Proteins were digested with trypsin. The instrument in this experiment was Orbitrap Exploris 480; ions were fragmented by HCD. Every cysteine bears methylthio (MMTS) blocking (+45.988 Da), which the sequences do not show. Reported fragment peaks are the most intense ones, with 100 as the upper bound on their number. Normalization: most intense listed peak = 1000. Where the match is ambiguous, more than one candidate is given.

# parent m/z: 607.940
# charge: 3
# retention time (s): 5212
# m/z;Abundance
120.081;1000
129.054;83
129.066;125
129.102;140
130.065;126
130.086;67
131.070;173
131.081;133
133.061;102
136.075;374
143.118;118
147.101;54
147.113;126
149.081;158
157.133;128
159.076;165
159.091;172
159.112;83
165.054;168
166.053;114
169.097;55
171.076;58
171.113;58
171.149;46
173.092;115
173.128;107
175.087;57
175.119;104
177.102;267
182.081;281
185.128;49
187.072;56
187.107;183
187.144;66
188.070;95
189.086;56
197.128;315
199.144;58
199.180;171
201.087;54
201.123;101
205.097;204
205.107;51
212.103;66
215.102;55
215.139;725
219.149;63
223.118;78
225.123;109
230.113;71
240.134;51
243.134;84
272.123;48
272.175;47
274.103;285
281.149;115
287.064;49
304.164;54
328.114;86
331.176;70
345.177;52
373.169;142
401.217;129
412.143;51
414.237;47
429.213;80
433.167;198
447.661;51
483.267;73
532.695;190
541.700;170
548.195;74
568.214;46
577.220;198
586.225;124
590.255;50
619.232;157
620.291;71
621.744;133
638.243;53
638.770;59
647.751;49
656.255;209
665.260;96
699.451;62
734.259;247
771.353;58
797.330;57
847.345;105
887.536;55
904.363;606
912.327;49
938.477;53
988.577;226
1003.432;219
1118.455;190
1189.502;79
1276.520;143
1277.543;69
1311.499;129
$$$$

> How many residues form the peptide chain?
17 residues long.

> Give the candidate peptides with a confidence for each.
* EIGFVSADVGLDADHCK: 99%

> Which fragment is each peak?
120.081 = imm. F | 129.102 = y1-H2O | 130.086 = y1-NH3 | 147.113 = y1 | 215.139 = a2 | 225.123 = b2-H2O | 243.134 = b2 | 272.123 = int DVG | 274.103 = int SAD | 304.164 = int GFV | 373.169 = int VSAD | 429.213 = b4-H2O | 433.167 = y3 | 548.195 = y4 | 619.232 = y5 | 638.770 = y12++ | 734.259 = y6 | 847.345 = y7 | 904.363 = y8 | 1003.432 = y9 | 1118.455 = y10 | 1189.502 = y11 | 1276.520 = y12

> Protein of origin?
S-adenosylmethionine synthase (AXG93_2167s1240, A0A176W434), residues 75 to 91.